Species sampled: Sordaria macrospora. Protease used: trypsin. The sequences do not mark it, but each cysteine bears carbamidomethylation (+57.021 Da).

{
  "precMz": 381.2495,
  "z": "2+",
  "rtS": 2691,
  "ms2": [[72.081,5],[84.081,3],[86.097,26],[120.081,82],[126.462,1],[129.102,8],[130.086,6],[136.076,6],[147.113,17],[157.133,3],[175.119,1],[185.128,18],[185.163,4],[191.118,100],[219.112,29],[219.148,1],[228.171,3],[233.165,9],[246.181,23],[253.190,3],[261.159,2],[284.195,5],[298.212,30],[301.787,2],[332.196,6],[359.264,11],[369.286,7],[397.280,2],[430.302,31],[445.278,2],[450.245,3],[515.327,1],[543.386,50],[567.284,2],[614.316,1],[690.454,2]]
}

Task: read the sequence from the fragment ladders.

With m/z 381.2495 and charge 2+, the precursor has a neutral mass of 760.484 Da.

y fragments, read from the C-terminus, starting with one water and one proton (19.018):
y1 147.113: +128.095 = K
y2 246.181: +99.068 = V
y3 359.264: +113.083 = L/I
y4 430.302: +71.038 = A
y5 543.386: +113.084 = L/I
y6 690.454: +147.068 = F
The gap from the last y ion to the whole peptide (MH+) is 71.04, which corresponds to A

b series, read from the N-terminus, starting from a proton (1.007):
b2 219.112: +218.105 = a mass that would fit A + F
b3 332.196: +113.084 = L/I

Answer: the peptide is AFIALVK, with calculated mass 760.485 Da. Caveat: nothing in these steps tells L from I.

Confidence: 99%
Explained peaks: 72.081 is V immonium; 84.081 is K-NH3 immonium; 86.097 is L/I immonium; 120.081 is F immonium; 129.102 is y1-H2O; 130.086 is y1-NH3; 147.113 is y1; 157.133 is int. IA-CO; 185.128 is int. IA; 191.118 is a2; 219.112 is b2; 228.171 is y2-H2O; 233.165 is int. FI-CO; 246.181 is y2; 261.159 is int. FI; 284.195 is int. ALV; 298.212 is int. IAL; 332.196 is b3; 359.264 is y3; 397.280 is int. IALV; 430.302 is y4; 445.278 is int. FIAL; 543.386 is y5; 690.454 is y6